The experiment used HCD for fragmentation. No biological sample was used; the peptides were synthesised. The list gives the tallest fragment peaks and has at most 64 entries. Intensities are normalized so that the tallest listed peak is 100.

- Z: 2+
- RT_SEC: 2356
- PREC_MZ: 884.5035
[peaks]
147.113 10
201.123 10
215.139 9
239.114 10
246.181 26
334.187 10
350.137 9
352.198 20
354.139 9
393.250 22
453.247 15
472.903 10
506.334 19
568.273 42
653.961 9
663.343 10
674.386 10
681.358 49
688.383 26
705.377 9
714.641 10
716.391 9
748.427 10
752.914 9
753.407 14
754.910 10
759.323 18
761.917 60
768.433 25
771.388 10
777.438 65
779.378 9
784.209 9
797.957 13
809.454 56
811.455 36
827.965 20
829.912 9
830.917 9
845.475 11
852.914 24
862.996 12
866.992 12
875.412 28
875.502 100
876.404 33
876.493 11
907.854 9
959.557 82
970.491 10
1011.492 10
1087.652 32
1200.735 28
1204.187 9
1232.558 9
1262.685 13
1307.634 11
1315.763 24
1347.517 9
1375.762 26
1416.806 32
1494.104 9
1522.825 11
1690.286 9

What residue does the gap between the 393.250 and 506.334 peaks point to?
The difference is 113.084, which corresponds to leucine or isoleucine (L/I), residue mass 113.084.

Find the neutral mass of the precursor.
From (m/z − 1.00728) × 2 we get 1766.992 Da.

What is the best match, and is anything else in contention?
LTHTDLKPENILFVK 0.99

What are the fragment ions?
147.113 is y1, 215.139 is b2, 239.114 is internal TH, 246.181 is y2, 334.187 is b3-H2O, 352.198 is b3, 354.139 is internal HTD, 393.250 is y3, 453.247 is b4, 506.334 is y4, 568.273 is b5, 663.343 is b6-H2O, 681.358 is b6, 688.383 is b12++, 752.914 is b13-H2O++, 753.407 is b13-NH3++, 761.917 is b13++, 768.433 is y13-H2O++, 777.438 is y13++, 809.454 is b7, 811.455 is b14++, 827.965 is y14++, 845.475 is y7-NH3, 875.502 is prec-H2O++, 959.557 is y8, 1087.652 is y9, 1200.735 is y10, 1262.685 is b11, 1315.763 is y11, 1375.762 is b12, 1416.806 is y12, 1522.825 is b13

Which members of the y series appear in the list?
y1, y2, y3, y4, y8, y9, y10, y11, y12, y13 and y14.

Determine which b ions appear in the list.
b2, b3, b4, b5, b6, b7, b11, b12, b13 and b14.

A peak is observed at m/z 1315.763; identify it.
m/z 1315.763 is assigned as y11, that is, the last 11 residues (DLKPENILFVK), charge 1+.